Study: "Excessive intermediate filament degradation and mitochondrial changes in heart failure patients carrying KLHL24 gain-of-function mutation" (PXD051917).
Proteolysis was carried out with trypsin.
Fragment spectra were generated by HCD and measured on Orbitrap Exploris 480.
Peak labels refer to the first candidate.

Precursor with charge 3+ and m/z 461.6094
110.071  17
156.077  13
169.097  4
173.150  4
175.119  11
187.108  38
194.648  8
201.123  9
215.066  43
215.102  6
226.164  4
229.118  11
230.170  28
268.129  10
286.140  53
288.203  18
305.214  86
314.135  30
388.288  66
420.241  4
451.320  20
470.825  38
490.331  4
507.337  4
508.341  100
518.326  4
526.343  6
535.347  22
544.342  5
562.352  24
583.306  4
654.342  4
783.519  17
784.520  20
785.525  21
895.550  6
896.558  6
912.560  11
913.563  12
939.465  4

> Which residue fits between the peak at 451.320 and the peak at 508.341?
Measured gap 57.021 versus residue mass 57.021: a match to glycine (G).

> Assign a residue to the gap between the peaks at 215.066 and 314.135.
Observed difference: 99.069. Matching residue: valine (V). Residue mass: 99.068.

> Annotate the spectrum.
| m/z | ion |
|---|---|
| 215.066 | b2 |
| 226.164 | y1^2 |
| 286.140 | a3 |
| 305.214 | whole tag |
| 314.135 | b3 |
| 451.320 | y1 |
| 470.825 | y3^2 |
| 490.331 | y2-H2O |
| 508.341 | y2 |
| 526.343 | y4-H2O^2 |
| 535.347 | y4^2 |

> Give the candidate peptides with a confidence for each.
[Acetyl]-GDVEK[TMTpro]GK[TMTpro]
Confidence in the match: high, 98%

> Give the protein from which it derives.
Cytochrome c (CYCS, P99999), residues 2 to 8 (shared; other genes: 2).

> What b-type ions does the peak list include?
b2 and b3.

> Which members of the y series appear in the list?
y1, y2, y3 and y4.